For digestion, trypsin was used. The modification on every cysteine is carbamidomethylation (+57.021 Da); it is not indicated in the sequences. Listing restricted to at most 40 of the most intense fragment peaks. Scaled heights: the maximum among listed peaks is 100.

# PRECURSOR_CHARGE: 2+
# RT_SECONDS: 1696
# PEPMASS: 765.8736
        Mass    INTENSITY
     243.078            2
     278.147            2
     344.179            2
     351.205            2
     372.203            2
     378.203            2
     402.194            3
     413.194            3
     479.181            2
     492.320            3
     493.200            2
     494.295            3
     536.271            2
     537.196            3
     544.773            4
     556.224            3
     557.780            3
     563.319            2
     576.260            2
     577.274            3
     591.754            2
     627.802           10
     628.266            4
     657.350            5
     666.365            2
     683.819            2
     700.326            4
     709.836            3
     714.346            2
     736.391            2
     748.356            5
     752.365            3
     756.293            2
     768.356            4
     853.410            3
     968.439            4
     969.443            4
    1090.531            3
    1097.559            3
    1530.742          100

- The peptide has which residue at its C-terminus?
  Lysine, written K.

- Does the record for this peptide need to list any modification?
  Negative.

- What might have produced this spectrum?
  LYTGKDTPVDYMK [0.99]

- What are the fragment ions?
  752.365: y6; 853.410: y7; 968.439: y8; 577.274: y10 2+; 627.802: y11 2+; 378.203: b3; 563.319: b5; 1090.531: b10; 700.326: y12-H2O 2+; 683.819: b12-H2O 2+; 1530.742: p; 969.443: y8 isotope